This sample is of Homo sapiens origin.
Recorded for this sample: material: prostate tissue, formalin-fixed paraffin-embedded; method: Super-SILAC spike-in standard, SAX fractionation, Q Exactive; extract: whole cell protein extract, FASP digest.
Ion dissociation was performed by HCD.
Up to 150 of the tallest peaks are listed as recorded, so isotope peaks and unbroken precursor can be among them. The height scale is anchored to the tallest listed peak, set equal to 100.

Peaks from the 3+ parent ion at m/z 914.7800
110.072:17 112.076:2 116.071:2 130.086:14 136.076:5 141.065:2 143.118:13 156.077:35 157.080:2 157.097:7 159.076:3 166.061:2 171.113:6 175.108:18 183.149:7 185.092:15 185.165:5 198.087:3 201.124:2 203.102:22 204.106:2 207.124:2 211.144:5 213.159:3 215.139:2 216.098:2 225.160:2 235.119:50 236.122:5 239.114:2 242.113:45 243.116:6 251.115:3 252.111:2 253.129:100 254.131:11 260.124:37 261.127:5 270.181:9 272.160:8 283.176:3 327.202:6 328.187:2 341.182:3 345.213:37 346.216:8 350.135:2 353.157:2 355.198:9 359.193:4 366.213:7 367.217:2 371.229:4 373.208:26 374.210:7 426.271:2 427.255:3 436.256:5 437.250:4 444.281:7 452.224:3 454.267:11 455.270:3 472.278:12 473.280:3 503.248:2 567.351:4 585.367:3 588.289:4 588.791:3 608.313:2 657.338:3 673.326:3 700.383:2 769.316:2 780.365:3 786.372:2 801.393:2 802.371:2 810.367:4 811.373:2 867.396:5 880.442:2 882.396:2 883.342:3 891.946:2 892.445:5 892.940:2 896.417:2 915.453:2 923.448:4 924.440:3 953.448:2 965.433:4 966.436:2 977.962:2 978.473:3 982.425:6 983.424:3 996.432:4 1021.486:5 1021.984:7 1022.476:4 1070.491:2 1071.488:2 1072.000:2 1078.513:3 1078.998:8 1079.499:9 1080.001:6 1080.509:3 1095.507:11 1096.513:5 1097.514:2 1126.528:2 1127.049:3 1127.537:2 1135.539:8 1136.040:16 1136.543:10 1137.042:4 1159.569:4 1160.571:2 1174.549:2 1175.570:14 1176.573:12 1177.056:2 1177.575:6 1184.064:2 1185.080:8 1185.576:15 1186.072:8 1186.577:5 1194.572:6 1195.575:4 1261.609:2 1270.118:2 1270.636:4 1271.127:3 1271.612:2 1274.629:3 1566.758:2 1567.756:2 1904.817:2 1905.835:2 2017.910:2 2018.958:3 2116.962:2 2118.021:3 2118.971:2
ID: TTGIVMDSGDGVTHIVPIYEGYALPH, probability 0.90
PTMs: none
Theoretical neutral mass: 2741.3371 Da
Precursor error: -6.9 ppm
Intensity explained: 67%
Cleavages seen: 11 of 25
Source protein: Beta-actin-like protein 2 (ACTBL2, Q562R1)
Protein positions: 149-174
Peaks accounted for:
* 156.077 = y1
* 253.129 = y2
* 366.213 = y3
* 437.250 = y4
* 657.338 = y6
* 786.372 = y7
* 1159.569 = y10
* 1136.040 = y21(2+)
* 1185.576 = y22(2+)
* 1270.636 = y24(2+)
* 203.102 = b2
* 260.124 = b3
* 373.208 = b4
* 472.278 = b5
* 235.119 = y2-H2O
* 185.092 = b2-H2O
* 242.113 = b3-H2O
* 355.198 = b4-H2O
* 454.267 = b5-H2O
* 175.108 = a2
* 345.213 = a4
* 444.281 = a5
* 141.065 = internal TG-H2O
* 143.118 = internal GI-CO
* 157.097 = internal GV
* 159.076 = internal TG
* 171.113 = internal GI
* 183.149 = internal PI-CO
* 185.165 = internal IV-CO
* 201.124 = internal VT
* 211.144 = internal PI
* 213.159 = internal IV
* 239.114 = internal TH
* 270.181 = internal GIV
* 272.160 = internal TGI
* 350.135 = internal YEG
* 371.229 = internal TGIV
* 503.248 = internal PIYE
* 110.072 = immonium H
* 136.076 = immonium Y
* 157.080 = y1 isotope
* 204.106 = b2 isotope
* 236.122 = y2-H2O isotope
* 243.116 = b3-H2O isotope
* 254.131 = y2 isotope
* 261.127 = b3 isotope
* 346.216 = a4 isotope
* 367.217 = y3 isotope
* 374.210 = b4 isotope
* 455.270 = b5-H2O isotope
* 473.280 = b5 isotope
* 1136.543 = y21(2+) isotope
* 1137.042 = y21(2+) 2nd isotope
* 1160.571 = y10 isotope
* 1186.072 = y22(2+) isotope
* 1186.577 = y22(2+) 2nd isotope
* 1271.127 = y24(2+) isotope